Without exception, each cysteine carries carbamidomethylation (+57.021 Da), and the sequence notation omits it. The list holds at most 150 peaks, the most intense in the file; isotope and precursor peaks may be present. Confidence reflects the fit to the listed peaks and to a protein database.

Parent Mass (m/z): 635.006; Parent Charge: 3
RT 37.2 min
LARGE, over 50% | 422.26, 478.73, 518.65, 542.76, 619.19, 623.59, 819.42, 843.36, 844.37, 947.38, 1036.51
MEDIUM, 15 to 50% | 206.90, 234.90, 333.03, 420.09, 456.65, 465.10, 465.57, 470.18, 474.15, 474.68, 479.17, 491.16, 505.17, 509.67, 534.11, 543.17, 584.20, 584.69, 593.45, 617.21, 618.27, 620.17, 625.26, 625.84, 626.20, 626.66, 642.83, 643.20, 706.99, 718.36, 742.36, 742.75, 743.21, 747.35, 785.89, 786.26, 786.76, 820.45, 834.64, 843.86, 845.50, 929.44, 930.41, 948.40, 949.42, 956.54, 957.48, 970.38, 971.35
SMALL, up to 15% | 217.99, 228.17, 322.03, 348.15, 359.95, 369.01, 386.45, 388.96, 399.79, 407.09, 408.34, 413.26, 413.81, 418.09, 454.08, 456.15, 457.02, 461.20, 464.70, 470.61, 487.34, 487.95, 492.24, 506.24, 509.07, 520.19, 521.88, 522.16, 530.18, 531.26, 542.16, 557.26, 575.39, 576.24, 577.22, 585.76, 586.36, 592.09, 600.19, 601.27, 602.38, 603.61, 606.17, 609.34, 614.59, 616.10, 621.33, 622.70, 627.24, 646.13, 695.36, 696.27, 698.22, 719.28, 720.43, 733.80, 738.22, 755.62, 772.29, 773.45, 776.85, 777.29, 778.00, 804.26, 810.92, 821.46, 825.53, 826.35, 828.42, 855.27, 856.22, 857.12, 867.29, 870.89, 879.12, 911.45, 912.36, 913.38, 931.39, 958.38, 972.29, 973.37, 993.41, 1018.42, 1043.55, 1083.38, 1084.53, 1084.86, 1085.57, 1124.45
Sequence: RPIYAGNAIQTVQASDAK (99%)
Mods: none
Explained intensity: 40%
Backbone bonds with an ion: 14 of 17
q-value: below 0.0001
Measured neutral mass: 1901.996 Da
Stretches of unproven order: R1-Y4
What each peak is: 217.99 y2, 333.03 y3, 420.09 y4, 422.26 b8^2, 474.68 y9^2, 478.73 b9^2, 491.16 y5, 492.24 y5 iso1, 530.18 b4, 542.76 b10^2, 584.20 b11-H2O^2 or b5-NH3, 593.45 b11^2, 601.27 b5, 619.19 y6, 620.17 y6 iso1, 623.59 y12^2, 642.83 b12^2 or y13-H2O^2, 706.99 b13^2, 718.36 y7, 719.28 y7 iso1, 742.36 b14^2, 772.29 b7, 786.26 b15^2, 819.42 y8, 820.45 y8 iso1, 826.35 b8-NH3, 843.86 b16^2, 879.12 b17^2, 947.38 y9, 948.40 y9 iso1, 956.54 b9, 957.48 b9 iso1, 1084.53 b10

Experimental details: Origin (species): Rhizobium cf. leguminosarum. Recorded for this sample: material: whole cell lysate; treatment: sulfoquinovose. The digest was prepared with trypsin. MS2 spectra: CID, acquired on LTQ Orbitrap Elite. Fragment masses are of low resolution, good to about 0.5 m/z.